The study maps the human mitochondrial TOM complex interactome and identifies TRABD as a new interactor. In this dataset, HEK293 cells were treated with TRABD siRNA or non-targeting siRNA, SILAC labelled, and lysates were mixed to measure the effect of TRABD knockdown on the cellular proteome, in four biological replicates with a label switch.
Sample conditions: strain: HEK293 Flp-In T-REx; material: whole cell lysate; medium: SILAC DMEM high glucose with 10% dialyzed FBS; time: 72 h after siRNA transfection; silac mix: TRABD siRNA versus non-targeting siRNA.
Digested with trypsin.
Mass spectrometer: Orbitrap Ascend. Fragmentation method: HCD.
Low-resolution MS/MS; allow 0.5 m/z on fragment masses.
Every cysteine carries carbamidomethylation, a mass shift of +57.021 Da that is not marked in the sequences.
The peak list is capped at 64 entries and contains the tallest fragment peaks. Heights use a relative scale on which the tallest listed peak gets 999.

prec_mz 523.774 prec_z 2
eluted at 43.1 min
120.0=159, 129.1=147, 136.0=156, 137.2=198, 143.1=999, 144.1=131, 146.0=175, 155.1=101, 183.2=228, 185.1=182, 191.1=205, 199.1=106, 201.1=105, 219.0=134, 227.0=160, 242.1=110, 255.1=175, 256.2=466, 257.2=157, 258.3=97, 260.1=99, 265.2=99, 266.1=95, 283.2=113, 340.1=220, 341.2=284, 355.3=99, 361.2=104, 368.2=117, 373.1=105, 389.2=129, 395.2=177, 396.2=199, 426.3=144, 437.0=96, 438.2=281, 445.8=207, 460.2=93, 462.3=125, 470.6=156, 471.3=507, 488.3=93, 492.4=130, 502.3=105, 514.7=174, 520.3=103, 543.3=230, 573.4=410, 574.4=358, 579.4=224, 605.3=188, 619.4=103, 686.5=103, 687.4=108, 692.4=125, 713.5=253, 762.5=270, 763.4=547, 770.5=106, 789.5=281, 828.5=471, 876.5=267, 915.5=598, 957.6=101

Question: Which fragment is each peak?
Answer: imm F at 120.0; y_1-H2O at 137.2; y_1 at 155.1; a_2 at 191.1; b_2-H2O at 201.1; b_2 at 219.0; y_2-H2O at 265.2; y_2 at 283.2; b_4-H2O at 373.1; y_3 at 396.2; parent-H2O++ at 514.7; y_4 at 543.3; y_6 at 713.5; y_7 at 828.5; y_8 at 915.5

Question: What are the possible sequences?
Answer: MSDGLFLQK[+8.0142] - high